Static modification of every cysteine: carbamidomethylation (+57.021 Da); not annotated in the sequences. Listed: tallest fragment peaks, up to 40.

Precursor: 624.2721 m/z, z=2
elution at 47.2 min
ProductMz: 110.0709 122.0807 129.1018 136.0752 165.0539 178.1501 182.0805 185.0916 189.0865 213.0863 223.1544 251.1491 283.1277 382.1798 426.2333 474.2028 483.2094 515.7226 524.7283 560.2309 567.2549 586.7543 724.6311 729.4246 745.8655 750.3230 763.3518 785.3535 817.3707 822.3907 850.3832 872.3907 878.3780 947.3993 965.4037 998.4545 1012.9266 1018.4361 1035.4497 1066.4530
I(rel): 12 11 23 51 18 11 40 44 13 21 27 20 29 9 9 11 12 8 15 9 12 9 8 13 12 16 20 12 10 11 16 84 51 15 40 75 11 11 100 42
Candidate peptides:
  DPYSRMQSTY (confidence 99%)
Modified residues: none; Formula: C53H78N14O19S; Monoisotopic mass: 1246.5288 Da; Mass error: +0.6 ppm; Explained intensity: 66%; Bonds covered: 7 of 9; Protein: Double-stranded RNA-binding protein Staufen homolog 1 (STAU1, O95793); Residues: 94-103; Measured neutral mass: 1246.530 Da
Peak labels: 182.0805 -> y1, 283.1277 -> y2, 785.3535 -> y6, 872.3907 -> y7, 1035.4497 -> y8, 213.0863 -> b2, 750.3230 -> b6, 878.3780 -> b7, 965.4037 -> b8, 483.2094 -> b8^2, 1066.4530 -> b9, 947.3993 -> b8-H2O, 474.2028 -> b8-H2O^2, 524.7283 -> b9-H2O^2, 185.0916 -> a2, 850.3832 -> a7, 189.0865 -> int ST, 763.3518 -> int PYSRMQ, 136.0752 -> Y immonium

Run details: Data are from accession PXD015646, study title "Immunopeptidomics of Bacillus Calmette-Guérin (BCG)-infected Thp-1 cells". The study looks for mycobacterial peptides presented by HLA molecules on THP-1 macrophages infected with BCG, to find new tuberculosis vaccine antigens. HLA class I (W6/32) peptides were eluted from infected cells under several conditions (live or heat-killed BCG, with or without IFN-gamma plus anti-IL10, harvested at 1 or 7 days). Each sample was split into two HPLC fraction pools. Recorded for this sample: organism: Homo sapiens infected with Mycobacterium bovis BCG; strain: THP-1; material: macrophage-like cells (PMA-differentiated); treatment: infection with BCG-GFP; extract: HLA class I-bound peptides (W6/32 immunoprecipitation); fraction: pooled odd HPLC fractions. No enzymatic digestion preceded the measurement of these peptides. Analysis was carried out on Orbitrap Fusion Lumos.